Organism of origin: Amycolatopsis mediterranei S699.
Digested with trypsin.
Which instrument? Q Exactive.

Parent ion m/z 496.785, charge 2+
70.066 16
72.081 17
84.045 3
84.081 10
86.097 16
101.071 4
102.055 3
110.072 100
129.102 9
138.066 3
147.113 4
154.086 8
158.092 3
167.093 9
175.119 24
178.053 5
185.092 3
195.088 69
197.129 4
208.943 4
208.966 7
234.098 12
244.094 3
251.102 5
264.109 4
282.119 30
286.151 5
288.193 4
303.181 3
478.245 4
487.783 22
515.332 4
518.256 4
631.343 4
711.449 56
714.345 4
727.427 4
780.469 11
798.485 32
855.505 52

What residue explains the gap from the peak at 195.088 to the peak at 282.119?
The residue matching the gap of 87.031 is serine (S), residue mass 87.032.

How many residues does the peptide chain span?
9 residues.

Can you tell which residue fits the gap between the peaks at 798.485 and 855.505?
That is a gap of 57.020, so it matches glycine (G) (residue mass 57.021).

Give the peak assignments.
70.066 → imm(P)
72.081 → imm(V)
84.045 → imm(Q-NH3)
86.097 → imm(L/I)
101.071 → imm(Q)
110.072 → imm(H)
158.092 → y(1)-NH3
167.093 → a(2)
175.119 → y(1)
185.092 → internal-SP
195.088 → b(2)
197.129 → internal-PV
264.109 → b(3)-H2O
282.119 → b(3)
286.151 → y(2)-NH3
303.181 → y(2)
478.245 → b(5)
487.783 → parent-H2O^2
515.332 → y(4)
711.449 → y(6)
780.469 → y(7)-H2O
798.485 → y(7)
855.505 → y(8)

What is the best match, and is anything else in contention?
HGSPVLVQR
Confidence in the match: confident, 99%

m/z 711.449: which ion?
You are looking at y(6) at m/z 711.449, which corresponds to the last 6 residues (PVLVQR), charge 1+.

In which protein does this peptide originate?
Terpene synthase (RAM_16480, A0A9R0U8G6), residues 198 to 206.

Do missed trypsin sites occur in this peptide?
No missed cleavages.